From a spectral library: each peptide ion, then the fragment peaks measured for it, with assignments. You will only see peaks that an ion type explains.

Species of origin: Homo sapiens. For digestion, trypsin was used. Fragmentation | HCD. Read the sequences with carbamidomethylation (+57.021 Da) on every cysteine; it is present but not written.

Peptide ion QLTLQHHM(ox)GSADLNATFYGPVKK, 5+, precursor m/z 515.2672
120.08 <38> <Imm-F>
129.10 <18> <y1-H2O>
130.09 <5> <y1-NH3>
136.08 <24> <Imm-Y>
147.11 <9> <y1>
158.09 <7> <NA-CO internal>
169.13 <5> <PV-CO internal>
186.09 <6> <NA internal>
197.13 <11> <PV internal>
214.15 <8> <a2>
221.13 <21> <TF-CO internal>
242.15 <7> <b2>
249.12 <7> <TF internal>
254.15 <5> <GPV internal>
264.68 <4> <y5(2+)>
275.21 <13> <y2>
325.23 <5> <PVK internal>
326.17 <5> <b3-NH3>
346.21 <11> <y6(2+)>
419.74 <22> <y7(2+)>
470.27 <17> <y8(2+)>
471.33 <14> <y4>
496.78 <4> <y9-H2O(2+)>
505.79 <21> <y9(2+)>
528.35 <47> <y5>
554.30 <11> <y10-NH3(2+)>
562.81 <13> <y10(2+)>
566.77 <7> <b10-NH3(2+)>
567.27 <8> <b10-NH3(2+)+i>
602.28 <9> <b11-NH3(2+)>
659.30 <40> <b12-H2O(2+)>
659.80 <100> <b12-NH3(2+)>
668.31 <32> <b12(2+)>
691.41 <53> <y6>
703.39 <5> <b6-H2O>
715.84 <6> <b13-H2O(2+)>
716.34 <11> <b13-NH3(2+)>
724.85 <8> <b13(2+)>
725.35 <9> <b13(2+)+i>
773.36 <15> <b14-NH3(2+)>
781.87 <5> <b14(2+)>
838.48 <29> <y7>
939.53 <12> <y8>
Conf.: very high, 99%

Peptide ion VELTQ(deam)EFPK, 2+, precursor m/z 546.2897
120.08 <5> <Imm-F>
129.10 <11> <y1-H2O>
130.09 <3> <y1-NH3>
147.11 <8> <y1>
187.15 <3> <LT-CO internal>
197.13 <3> <LT-H2O internal>
201.12 <96> <a2>
215.14 <9> <LT internal>
226.16 <7> <y2-H2O>
229.12 <100> <b2>
231.10 <4> <TQ(deam) internal>
243.14 <3> <EL internal>
244.17 <51> <y2>
342.20 <5> <b3>
360.14 <8> <TQ(deam)E internal>
375.69 <3> <y6(2+)>
391.24 <18> <y3>
406.16 <3> <Q(deam)EF internal>
423.23 <2> <y7-H2O(2+)>
432.23 <2> <y7(2+)>
473.23 <8> <ELTQ(deam) internal>
502.27 <4> <y4-H2O>
507.21 <4> <TQ(deam)EF internal>
520.28 <14> <y4>
631.32 <4> <y5-H2O>
649.32 <17> <y5>
750.37 <52> <y6>
845.45 <7> <y7-H2O>
863.46 <93> <y7>
974.49 <8> <y8-H2O>
992.50 <32> <y8>
Conf.: very high, 99%